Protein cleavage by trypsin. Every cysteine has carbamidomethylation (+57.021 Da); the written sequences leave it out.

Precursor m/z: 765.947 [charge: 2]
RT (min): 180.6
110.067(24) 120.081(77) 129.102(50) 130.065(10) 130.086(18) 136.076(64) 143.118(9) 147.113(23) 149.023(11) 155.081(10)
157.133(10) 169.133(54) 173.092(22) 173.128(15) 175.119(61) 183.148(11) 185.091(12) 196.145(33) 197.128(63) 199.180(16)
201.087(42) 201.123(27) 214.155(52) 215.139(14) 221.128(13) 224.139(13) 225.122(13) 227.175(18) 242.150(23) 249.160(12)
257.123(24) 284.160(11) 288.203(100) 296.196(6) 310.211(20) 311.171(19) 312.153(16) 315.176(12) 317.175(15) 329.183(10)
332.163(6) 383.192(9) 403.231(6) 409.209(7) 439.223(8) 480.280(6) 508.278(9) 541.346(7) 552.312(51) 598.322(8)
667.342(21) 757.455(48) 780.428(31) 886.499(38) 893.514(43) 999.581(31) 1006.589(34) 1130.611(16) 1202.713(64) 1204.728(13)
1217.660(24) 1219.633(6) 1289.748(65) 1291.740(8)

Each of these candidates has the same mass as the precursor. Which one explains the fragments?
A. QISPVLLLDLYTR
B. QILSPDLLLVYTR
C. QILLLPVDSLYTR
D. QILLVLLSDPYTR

Result: A, QISPVLLLDLYTR.

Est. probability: 99%
Labelled peaks: 175.119: y1 +R | 439.223: y3 +YT | 552.312: y4 +L | 667.342: y5 +D | 780.428: y6 +L | 893.514: y7 +L | 1006.589: y8 +L | 1202.713: y10 +PV | 1289.748: y11 +S | 242.150: b2 +QI | 329.183: b3 +S | 224.139: b2-H2O | 225.122: b2-NH3 | 311.171: b3-H2O | 312.153: b3-NH3 | 409.209: b4-NH3 | 508.278: b5-NH3 | 214.155: a2 | 284.160: int SPV | 310.211: int PVL | 136.076: Imm-Y